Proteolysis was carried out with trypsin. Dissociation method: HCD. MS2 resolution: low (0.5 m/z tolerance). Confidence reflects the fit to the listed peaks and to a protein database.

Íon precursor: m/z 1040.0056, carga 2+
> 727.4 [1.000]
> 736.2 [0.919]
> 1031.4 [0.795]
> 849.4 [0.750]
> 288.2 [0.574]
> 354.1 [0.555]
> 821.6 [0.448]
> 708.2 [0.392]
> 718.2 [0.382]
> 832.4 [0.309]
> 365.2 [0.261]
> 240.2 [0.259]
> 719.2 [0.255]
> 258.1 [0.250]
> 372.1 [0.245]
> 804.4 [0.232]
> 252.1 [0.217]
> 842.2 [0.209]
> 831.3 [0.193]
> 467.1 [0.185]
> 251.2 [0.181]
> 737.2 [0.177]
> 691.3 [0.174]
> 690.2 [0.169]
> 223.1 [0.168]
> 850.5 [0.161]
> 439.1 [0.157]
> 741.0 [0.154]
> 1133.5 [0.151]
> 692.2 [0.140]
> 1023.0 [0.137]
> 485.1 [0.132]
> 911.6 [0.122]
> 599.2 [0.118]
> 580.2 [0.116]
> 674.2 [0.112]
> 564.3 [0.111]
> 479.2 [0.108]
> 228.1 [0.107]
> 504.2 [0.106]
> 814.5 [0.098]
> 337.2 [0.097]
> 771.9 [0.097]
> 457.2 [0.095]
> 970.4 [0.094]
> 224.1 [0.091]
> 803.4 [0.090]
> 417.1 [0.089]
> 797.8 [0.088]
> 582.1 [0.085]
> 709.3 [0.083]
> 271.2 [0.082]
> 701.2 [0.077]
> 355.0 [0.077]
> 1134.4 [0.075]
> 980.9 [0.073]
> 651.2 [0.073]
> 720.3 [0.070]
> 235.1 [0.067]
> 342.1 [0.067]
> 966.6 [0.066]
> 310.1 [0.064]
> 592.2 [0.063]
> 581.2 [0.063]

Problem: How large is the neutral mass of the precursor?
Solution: Result 2077.997 Da; calc: (m/z − 1.00728) × 2.

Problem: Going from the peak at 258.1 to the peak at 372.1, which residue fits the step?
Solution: Observed 114.0, residue mass 114.0, matched to asparagine (N).

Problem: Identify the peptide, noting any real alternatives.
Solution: {"EQNLNHLPYQDFYEIR": 0.99}

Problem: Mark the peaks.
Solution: b2-H2O (240.2) | b2 (258.1) | y2-NH3 (271.2) | y2 (288.2) | b3-H2O (354.1) | b3 (372.1) | y3 (417.1) | a4 (457.2) | b4-H2O (467.1) | b4 (485.1) | y4 (580.2) | b5-NH3 (582.1) | b5 (599.2) | a6 (708.2) | b6-H2O (718.2) | y5 (727.4) | b6 (736.2) | b6 isotope (737.2) | y11++ (741.0) | y12++ (797.8) | b7-H2O (831.3) | b7-NH3 (832.4) | y6 (842.2) | b7 (849.4) | b7 isotope (850.5) | y14++ (911.6) | y15-H2O++ (966.6) | y7 (970.4) | precursor-H2O++ (1031.4) | y8 (1133.5) | y8 isotope (1134.4)

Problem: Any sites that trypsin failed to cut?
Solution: There are none.